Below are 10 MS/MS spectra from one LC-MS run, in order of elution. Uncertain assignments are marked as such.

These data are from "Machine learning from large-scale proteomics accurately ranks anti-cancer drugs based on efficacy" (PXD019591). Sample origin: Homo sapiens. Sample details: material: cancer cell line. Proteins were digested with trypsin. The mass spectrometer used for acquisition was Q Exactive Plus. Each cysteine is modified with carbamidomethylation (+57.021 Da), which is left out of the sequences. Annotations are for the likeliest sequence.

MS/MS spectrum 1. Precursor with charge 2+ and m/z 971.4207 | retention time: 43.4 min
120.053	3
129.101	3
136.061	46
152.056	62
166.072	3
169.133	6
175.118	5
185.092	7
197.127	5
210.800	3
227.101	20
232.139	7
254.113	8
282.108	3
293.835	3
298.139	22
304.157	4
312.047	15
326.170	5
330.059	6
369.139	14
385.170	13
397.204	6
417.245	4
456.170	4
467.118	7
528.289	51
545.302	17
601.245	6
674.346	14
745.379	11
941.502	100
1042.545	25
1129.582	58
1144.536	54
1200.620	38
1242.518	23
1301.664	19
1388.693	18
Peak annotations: y1 +R (175.118) | y2 +E (304.157) | y3 +I (417.245) | y4 +Q (545.302) | y5 +E (674.346) | y6 +A (745.379) | y8 +PV (941.502) | y9 +T (1042.545) | y10 +S (1129.582) | y11 +A (1200.620) | y12 +T (1301.664) | y13 +S (1388.693) | b2 +SP (185.092) | b4 +S[Phospho]D (467.118) | b3-98 (254.113) | b4-98 (369.139) | b5-98 (456.170) | int. PV-28 (169.133) | int. PV (197.127) | int. PVAE (397.204)
Rank 1: SPS[Phospho]DSSTASTPVAEQIER
Confidence: 80%
Other possibilities: S[Phospho]PSDSSTASTPVAEQIER (15%)

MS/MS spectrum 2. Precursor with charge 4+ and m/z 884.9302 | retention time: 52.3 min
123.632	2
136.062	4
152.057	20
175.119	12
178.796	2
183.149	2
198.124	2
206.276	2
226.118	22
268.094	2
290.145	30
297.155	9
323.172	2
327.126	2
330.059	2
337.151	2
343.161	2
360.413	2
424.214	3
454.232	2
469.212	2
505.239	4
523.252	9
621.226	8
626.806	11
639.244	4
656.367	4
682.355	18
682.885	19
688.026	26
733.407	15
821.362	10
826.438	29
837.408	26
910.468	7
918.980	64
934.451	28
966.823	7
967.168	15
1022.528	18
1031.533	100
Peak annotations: y1 +R (175.119) | y2 +D (290.145) | y12^2 (682.885) | y13^2 +T (733.407) | y15^2 +GE (826.438) | y17^2 +AN (918.980) | y19^2 +PQ (1031.533) | y19^3 (688.026) | y28^3 (966.823) | y17-17^2 (910.468) | y19-18^2 (1022.528) | b4-98 (343.161) | b6-18 (621.226) | int. PQ-28 (198.124) | int. PQ (226.118) | int. PQA (297.155) | int. PPQ (323.172)
Rank 1: TAST[Phospho]PTPPQTGGGLEPQANGETPQVAVIVRPDDR
Confidence: 50%
Other possibilities: TAS[Phospho]TPTPPQTGGGLEPQANGETPQVAVIVRPDDR (20%); TASTPT[Phospho]PPQTGGGLEPQANGETPQVAVIVRPDDR (10%); T[Phospho]ASTPTPPQTGGGLEPQANGETPQVAVIVRPDDR (10%)

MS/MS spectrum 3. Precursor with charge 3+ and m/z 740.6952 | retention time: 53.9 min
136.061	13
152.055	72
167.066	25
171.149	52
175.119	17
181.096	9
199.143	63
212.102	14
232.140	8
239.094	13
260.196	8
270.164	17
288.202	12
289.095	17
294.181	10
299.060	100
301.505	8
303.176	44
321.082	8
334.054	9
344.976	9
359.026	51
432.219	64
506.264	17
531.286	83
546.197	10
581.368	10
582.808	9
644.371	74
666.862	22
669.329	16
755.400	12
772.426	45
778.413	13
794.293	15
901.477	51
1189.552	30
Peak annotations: y1 +R (175.119) | y2 +G (232.140) | y3 +A (303.176) | y4 +E (432.219) | y5 +V (531.286) | y6 +L (644.371) | y7 +Q (772.426) | y8 +E (901.477) | y10 +CQ (1189.552) | b2 +VV (199.143) | b6 (581.368) | y7-17 (755.400) | y9-18^2 (506.264) | a2 (171.149) | int. CQ (289.095) | int. CQEQ (546.197)
Rank 1: VVAPTISS[Phospho]PVCQEQLVEAGR
Confidence: 70%
Other possibilities: VVAPTIS[Phospho]SPVCQEQLVEAGR (20%); VVAPT[Phospho]ISSPVCQEQLVEAGR (5%)

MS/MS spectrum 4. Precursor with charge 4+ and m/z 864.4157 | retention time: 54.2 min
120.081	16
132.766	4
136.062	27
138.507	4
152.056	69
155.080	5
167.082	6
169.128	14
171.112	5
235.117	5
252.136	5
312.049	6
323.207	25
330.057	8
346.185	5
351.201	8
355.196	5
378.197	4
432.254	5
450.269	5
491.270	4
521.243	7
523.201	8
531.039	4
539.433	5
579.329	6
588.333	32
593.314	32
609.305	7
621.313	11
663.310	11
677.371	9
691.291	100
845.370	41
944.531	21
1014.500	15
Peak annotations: y4 (378.197) | y6 +PL (588.333) | b5 (523.201) | b7 +PA (691.291) | b9 +PG (845.370) | b11^2 +PV (521.243) | b7-98 (593.314) | b21-18^2 (1014.500) | int. GP (155.080) | int. GL (171.112) | int. HP (235.117) | int. PGPV (351.201) | int. PLGS (355.196) | int. PGPVV (450.269)
Rank 1: RAS[Phospho]AGPAPGPVVTAEGLHPSLPSPTGNST[Phospho]PLGSSK
Confidence: 15%
Other possibilities: RAS[Phospho]AGPAPGPVVTAEGLHPS[Phospho]LPSPTGNSTPLGSSK (15%); RAS[Phospho]AGPAPGPVVTAEGLHPSLPS[Phospho]PTGNSTPLGSSK (15%); RAS[Phospho]AGPAPGPVVTAEGLHPSLPSPTGNS[Phospho]TPLGSSK (5%)

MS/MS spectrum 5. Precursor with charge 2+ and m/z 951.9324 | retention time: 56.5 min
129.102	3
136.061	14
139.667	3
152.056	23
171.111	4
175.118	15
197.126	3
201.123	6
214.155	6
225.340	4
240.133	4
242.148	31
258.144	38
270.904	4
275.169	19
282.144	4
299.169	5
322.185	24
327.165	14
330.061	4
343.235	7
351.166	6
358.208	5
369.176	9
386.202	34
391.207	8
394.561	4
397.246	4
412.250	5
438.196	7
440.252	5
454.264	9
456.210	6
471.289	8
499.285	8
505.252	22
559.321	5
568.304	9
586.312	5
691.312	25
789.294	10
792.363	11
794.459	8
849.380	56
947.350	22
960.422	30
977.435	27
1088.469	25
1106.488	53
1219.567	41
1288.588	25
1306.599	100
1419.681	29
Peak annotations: y1 +R (175.118) | y2 +F (322.185) | y6 (789.294) | y8 +GT (947.350) | b3 +SGL (258.144) | b4 +Q (386.202) | b5 +L (499.285) | b6 +S (586.312) | y3-98 (391.207) | y4-98 (505.252) | y6-98 (691.312) | y7-98 (792.363) | y8-98 (849.380) | y9-98 (977.435) | y10-98 (1106.488) | y11-98 (1219.567) | y12-98 (1306.599) | y13-98 (1419.681) | b3-18 (240.133) | b4-17 (369.176) | b6-18 (568.304) | a4 (358.208) | a5 (471.289) | int. GL (171.111) | int. LS (201.123) | int. LQ-28 (214.155) | int. LQ (242.148) | int. GLQ (299.169) | int. GLQL (412.250)
Rank 1: SGLQLSLEQGTGENS[Phospho]FR
Confidence: 99%
Other possibilities: none
Formula: C76H124N23O32P
Error: -0.9 ppm
Share of listed intensity explained: 72%

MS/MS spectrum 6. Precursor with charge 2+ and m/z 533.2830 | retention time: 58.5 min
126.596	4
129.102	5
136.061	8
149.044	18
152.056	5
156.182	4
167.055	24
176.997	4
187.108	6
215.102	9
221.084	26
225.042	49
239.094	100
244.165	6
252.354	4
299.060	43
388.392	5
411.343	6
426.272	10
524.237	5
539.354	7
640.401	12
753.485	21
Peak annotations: y2 +PK (244.165) | b2 +VD (215.102) | y1-18 (129.102) | y4-98 (426.272) | y5-98 (539.354) | y6-98 (640.401) | y7-98 (753.485) | a2 (187.108)
Rank 1: VDLTLLS[Phospho]PK
Confidence: 99%
Other possibilities: none
Formula: C45H81N10O17P
Error: -0.4 ppm
Share of listed intensity explained: 20%

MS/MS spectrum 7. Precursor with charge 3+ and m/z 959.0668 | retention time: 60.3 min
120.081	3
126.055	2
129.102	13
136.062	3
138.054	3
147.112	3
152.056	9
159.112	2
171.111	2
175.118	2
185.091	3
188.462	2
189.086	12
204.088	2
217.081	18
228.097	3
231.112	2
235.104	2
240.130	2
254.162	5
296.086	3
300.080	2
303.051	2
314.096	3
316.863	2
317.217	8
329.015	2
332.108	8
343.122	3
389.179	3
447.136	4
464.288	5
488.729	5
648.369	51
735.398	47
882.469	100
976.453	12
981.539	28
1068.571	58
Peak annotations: y1 +K (147.112) | y3 +GL (317.217) | y3^2 (159.112) | y4 +F (464.288) | y6 +PS (648.369) | y7 +S (735.398) | y8 +F (882.469) | y9 +V (981.539) | y10 +S (1068.571) | b2 +SE (217.081) | b3 +D (332.108) | b4 +D (447.136) | y1-18 (129.102) | b3-18 (314.096) | a2 (189.086) | int. GL (171.111) | int. SP (185.091) | int. PSFG (389.179) | imm(F) (120.081)
Rank 1: SEDDS[Phospho]AKFDSNEEDSASVFSPSFGLK
Confidence: 40%
Other possibilities: SEDDSAKFDS[Phospho]NEEDSASVFSPSFGLK (35%); SEDDSAKFDSNEEDS[Phospho]ASVFSPSFGLK (15%)

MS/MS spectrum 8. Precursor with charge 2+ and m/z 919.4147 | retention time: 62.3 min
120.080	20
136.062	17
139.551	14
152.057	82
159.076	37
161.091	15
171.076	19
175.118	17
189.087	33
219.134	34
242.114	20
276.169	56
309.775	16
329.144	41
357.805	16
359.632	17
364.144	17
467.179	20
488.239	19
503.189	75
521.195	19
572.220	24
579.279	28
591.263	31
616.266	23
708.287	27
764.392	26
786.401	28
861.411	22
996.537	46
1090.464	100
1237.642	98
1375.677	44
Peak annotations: y2 +SL (219.134) | y7 (786.401) | y9 +PL (996.537) | y12 +PGS (1237.642) | b2 +SA (159.076) | b3-98 (242.114) | b4-98 (329.144)
Rank 1: SAT[Phospho]SSSPGSPLHSLETSL
Confidence: 35%
Other possibilities: SATS[Phospho]SSPGSPLHSLETSL (25%); SATSSS[Phospho]PGSPLHSLETSL (20%)

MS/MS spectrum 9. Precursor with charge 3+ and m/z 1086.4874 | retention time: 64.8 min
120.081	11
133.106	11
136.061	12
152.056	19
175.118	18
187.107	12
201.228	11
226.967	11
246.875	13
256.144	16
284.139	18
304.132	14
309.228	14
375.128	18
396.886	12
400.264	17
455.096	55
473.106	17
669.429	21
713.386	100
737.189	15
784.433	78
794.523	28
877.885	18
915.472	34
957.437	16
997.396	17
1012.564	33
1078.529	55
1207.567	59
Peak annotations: y1 +R (175.118) | y3 +KP (400.264) | y6 +AVV (669.429) | y9 +PMD (1012.564) | y15^2 (877.885) | b2 +SV (187.107) | imm(F) (120.081)
Rank 1: SVSSSPWLPQDGFDPS[Phospho]DYAEPMDAVVKPR
Confidence: 25%
Other possibilities: SVSSSPWLPQDGFDPSDY[Phospho]AEPMDAVVKPR (20%); SVSSS[Phospho]PWLPQDGFDPSDYAEPMDAVVKPR (5%)

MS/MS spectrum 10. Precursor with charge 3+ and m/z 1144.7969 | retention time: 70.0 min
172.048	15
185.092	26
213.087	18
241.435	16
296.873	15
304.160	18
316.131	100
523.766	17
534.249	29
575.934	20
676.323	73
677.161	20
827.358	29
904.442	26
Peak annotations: y2 +ER (304.160) | y4 +TE (534.249) | y6 +AA (676.323) | y8 +EV (904.442) | b2 +[Acetyl]-AA (185.092) | b3 +M (316.131)
Rank 1: [Acetyl]-AAMAPGGSGSGGGVNPFLS[Phospho]DSDEDDDEVAATEER
Confidence: 15%
Other possibilities: [Acetyl]-AAMAPGGSGSGGGVNPFLSDS[Phospho]DEDDDEVAATEER (15%); [Acetyl]-AAMAPGGS[Phospho]GSGGGVNPFLSDSDEDDDEVAATEER (15%); [Acetyl]-AAMAPGGSGS[Phospho]GGGVNPFLSDSDEDDDEVAATEER (15%)